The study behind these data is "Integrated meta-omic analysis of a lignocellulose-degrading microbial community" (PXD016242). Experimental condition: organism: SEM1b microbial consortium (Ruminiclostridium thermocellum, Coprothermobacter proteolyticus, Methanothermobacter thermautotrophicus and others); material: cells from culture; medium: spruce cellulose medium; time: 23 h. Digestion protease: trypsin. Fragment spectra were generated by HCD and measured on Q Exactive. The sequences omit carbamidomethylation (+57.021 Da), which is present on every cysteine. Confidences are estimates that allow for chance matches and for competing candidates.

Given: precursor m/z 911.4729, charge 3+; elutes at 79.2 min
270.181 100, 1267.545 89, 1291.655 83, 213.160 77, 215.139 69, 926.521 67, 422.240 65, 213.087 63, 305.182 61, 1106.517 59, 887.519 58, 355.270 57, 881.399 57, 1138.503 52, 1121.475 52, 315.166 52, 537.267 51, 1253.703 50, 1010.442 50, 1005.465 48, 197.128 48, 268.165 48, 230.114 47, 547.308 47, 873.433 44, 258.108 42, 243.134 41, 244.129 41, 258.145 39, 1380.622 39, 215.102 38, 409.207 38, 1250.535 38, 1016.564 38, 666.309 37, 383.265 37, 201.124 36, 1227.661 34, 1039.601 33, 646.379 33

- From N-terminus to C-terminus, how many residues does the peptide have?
  Number of residues: 24.

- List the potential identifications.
  LVGIVTIDDIVDVIEQENTEDFQK - 99%

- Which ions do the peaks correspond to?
  - b3, 270.181
- y10, 1267.545
- b2, 213.160
- int TI, 215.139
- b9, 926.521
- y3, 422.240
- a4, 355.270
- y7, 881.399
- y9, 1138.503
- y9-NH3, 1121.475
- y4, 537.267
- b12, 1253.703
- y8, 1010.442
- int TI-H2O, 197.128
- int EQ-CO, 230.114
- int EQ, 258.108
- int IE, 243.134
- y2-NH3, 258.145
- y11, 1380.622
- int VD, 215.102
- y5, 666.309
- b4, 383.265
- int VT, 201.124
- b10, 1039.601